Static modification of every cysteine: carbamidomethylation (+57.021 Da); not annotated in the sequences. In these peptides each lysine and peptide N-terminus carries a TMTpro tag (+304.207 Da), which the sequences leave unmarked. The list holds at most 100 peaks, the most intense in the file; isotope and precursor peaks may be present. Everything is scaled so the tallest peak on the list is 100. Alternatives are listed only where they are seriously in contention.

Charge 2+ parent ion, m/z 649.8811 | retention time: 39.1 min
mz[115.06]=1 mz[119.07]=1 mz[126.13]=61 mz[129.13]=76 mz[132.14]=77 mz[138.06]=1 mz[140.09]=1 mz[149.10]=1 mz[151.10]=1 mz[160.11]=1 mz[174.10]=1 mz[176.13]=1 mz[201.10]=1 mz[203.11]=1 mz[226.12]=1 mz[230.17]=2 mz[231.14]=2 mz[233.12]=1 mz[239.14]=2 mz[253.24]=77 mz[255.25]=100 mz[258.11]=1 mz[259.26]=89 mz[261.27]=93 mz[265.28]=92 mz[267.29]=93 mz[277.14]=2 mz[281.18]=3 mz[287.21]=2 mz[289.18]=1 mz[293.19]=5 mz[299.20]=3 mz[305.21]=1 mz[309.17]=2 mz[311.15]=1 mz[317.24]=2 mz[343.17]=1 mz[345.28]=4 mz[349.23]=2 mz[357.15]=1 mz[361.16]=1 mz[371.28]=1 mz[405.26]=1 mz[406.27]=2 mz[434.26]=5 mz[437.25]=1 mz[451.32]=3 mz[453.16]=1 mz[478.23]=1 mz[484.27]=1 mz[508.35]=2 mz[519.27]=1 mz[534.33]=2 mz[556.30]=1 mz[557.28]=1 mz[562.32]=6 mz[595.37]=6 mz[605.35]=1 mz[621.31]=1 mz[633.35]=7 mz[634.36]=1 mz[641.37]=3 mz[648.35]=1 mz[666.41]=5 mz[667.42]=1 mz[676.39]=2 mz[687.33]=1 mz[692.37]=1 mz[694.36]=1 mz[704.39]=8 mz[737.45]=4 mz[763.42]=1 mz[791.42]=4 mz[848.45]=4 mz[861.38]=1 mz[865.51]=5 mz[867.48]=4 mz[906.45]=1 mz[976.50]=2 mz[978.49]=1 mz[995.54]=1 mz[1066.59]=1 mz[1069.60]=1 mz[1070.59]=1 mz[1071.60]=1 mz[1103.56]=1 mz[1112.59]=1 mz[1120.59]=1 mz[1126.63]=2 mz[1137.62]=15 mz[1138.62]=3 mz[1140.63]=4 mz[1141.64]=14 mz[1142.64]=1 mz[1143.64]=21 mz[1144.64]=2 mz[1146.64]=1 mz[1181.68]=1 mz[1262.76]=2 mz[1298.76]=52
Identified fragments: y1+ (451.32), y2+ (508.35), y3+ (595.37), y4+ (666.41), y5+ (737.45), y6+ (865.51), b1+ (434.26), b2+ (562.32), b3+ (633.35), b4+ (704.39), b5+ (791.42), b6+ (848.45), a2+ (534.33), a3+ (605.35), a4+ (676.39), p-NH3++ (641.37), p+ (1298.76), whole tag (305.21), reporter ion (126.13), reporter ion (129.13), reporter ion (132.14), b3+ isotope (634.36), y4+ isotope (667.42)
Putative IDs:
- EQAASGK: highly likely
Modifications: only the fixed ones
Intensity explained: 33%
Cleavages seen: 6 of 6
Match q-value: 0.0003
Precursor neutral mass: 1297.748 Da

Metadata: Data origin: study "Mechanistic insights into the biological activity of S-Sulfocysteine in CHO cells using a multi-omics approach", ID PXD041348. The sample comes from Cricetulus griseus. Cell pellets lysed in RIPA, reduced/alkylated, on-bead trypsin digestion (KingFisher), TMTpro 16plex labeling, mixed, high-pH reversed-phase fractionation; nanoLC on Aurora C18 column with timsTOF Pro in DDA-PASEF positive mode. Recorded for this sample: run type: fraction series; strain: CHO-K1 GS; material: cells; extract: tryptic peptides, high pH reversed-phase fraction; fraction: fraction 2. Protease: trypsin. Note that the instrument was timsTOF Pro.